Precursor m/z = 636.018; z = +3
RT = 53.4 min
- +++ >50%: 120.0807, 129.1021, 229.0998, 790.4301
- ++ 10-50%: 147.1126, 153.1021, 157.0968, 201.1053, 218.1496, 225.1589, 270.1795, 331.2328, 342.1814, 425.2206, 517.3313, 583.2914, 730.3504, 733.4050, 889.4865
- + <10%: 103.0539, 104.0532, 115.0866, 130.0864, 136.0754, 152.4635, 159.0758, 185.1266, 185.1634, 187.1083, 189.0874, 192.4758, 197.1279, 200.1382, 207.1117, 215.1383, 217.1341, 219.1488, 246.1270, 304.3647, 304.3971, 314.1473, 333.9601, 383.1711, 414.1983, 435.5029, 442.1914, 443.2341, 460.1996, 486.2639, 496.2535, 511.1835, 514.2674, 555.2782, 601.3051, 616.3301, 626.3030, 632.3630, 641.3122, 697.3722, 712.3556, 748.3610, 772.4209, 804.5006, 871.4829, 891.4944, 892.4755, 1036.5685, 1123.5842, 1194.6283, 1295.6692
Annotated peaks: 147.1126 y1 +K, 218.1496 y2 +A, 331.2328 y3 +I, 517.3313 y5 +SV, 632.3630 y6 +D, 733.4050 y7 +T, 790.4301 y8 +G, 889.4865 y9 +V, 1036.5685 y10 +F, 1123.5842 y11 +S, 1194.6283 y12 +A, 1295.6692 y13 +T, 157.0968 b2 +GV, 270.1795 b3 +I, 130.0864 y1-NH3, 200.1382 y2-H2O, 772.4209 y8-H2O, 871.4829 y9-H2O, 129.1021 a2, 159.0758 AS internal, 185.1266 IA internal, 187.1083 SV internal, 197.1279 LT-H2O internal, 201.1053 PM-CO internal, 215.1383 LT internal, 229.0998 PM internal, 342.1814 IPM internal, 514.2674 PMLTA internal, 104.0532 immonium M, 120.0807 immonium F
Leading candidate: GVIPMLTASFVGTDSVIAK (very high, 99%)
Elemental formula: C86H144N20O26S
Cleavages seen: 14 of 18

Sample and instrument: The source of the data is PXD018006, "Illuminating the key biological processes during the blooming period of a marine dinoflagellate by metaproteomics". In terms of species, the sample is from Prorocentrum donghaiense. The peptides come from proteins digested with trypsin. For these measurements the instrument was Q Exactive HF and fragmentation was done by HCD.